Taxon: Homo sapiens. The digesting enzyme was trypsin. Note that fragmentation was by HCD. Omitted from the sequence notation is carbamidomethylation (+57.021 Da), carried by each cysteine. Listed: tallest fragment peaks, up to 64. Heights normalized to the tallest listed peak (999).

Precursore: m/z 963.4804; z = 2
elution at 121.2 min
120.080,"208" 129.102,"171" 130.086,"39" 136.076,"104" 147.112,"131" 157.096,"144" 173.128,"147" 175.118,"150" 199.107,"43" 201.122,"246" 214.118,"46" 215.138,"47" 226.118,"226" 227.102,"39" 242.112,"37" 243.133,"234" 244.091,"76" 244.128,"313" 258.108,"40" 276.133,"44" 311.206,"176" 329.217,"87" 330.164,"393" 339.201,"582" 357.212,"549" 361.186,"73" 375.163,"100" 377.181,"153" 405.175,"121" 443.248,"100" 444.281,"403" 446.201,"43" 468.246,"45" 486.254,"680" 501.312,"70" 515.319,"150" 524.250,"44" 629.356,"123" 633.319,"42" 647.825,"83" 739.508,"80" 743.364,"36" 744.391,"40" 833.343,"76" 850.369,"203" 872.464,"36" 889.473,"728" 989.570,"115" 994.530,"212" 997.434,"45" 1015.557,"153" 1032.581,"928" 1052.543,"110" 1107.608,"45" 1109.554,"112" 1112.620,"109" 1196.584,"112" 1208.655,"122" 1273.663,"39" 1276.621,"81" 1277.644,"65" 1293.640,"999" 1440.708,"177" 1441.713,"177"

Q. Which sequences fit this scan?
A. [Carbamyl]-LSLEFPSGYPYNAPTVK, almost certain, 99%

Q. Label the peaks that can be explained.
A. 120.080 imm(F), 129.102 a1, 130.086 y1-NH3, 136.076 imm(Y), 147.112 y1, 157.096 b1, 173.128 int(SL-CO), 199.107 int(PT), 201.122 int(SL), 215.138 int(LE-CO), 226.118 b2-H2O, 242.112 int(PSG), 243.133 int(LE), 244.128 b2, 329.217 a3, 330.164 int(SLE), 339.201 b3-H2O, 357.212 b3, 375.163 int(PYN), 405.175 int(PSGY), 444.281 y4, 446.201 int(PYNA), 468.246 b4-H2O, 486.254 b4, 515.319 y5, 629.356 y6, 633.319 b5, 889.473 y8, 1052.543 y9, 1109.554 y10, 1196.584 y11, 1276.621 y12-NH3, 1293.640 y12, 1440.708 y13, 1441.713 y13 iso1

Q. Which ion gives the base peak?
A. m/z 1293.640 is assigned as y12, that is, the last 12 residues (PSGYPYNAPTVK), charge 1+.

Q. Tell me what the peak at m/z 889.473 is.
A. Peak at m/z 889.473, assigned y8: the last 8 residues (PYNAPTVK), charge 1+.

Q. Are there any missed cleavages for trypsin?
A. Missed cleavages: none.

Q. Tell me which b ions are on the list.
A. b1, b2, b3, b4 and b5.